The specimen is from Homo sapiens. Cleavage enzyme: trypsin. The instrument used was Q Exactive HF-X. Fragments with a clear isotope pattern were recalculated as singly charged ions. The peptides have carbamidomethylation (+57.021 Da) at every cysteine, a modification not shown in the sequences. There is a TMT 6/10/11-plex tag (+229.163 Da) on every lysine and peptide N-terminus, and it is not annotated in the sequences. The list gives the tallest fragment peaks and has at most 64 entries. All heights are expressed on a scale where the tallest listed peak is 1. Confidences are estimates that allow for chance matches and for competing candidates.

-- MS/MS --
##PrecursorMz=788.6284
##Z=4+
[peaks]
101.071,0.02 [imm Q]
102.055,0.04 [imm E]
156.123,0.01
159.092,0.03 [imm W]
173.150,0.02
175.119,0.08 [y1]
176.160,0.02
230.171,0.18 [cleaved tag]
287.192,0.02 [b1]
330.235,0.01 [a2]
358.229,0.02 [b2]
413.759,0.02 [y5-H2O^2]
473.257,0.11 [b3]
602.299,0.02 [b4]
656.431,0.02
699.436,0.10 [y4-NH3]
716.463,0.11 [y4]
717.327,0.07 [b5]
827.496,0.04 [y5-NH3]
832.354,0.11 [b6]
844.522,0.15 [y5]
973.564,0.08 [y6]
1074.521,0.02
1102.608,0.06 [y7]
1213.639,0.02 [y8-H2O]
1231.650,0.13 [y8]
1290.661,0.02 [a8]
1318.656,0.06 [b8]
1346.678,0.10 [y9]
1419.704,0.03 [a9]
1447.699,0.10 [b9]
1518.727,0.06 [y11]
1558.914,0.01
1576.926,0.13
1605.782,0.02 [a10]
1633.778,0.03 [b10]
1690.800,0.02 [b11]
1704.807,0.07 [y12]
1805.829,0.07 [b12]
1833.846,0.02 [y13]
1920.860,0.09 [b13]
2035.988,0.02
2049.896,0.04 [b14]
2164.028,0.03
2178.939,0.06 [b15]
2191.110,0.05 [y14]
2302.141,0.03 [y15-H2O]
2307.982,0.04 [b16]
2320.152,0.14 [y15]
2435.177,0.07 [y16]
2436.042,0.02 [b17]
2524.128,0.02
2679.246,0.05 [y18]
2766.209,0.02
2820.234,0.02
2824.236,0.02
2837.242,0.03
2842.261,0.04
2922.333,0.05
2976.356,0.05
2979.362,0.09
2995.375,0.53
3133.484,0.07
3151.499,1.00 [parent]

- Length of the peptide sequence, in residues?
  Its length is 21 residues.

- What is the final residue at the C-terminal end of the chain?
  Arginine, R.

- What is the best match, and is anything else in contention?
  GADEDDEKEWGDDEEEQPSKR (confidence 99%)

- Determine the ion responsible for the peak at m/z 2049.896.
  The ion b14 accounts for m/z 2049.896: the first 14 residues (GADEDDEKEWGDDE), charge 1+.

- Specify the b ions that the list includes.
  b1, b2, b3, b4, b5, b6, b8, b9, b10, b11, b12, b13, b14, b15, b16 and b17.

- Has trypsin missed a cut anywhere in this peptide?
  Yes, 2: after K8 and K20.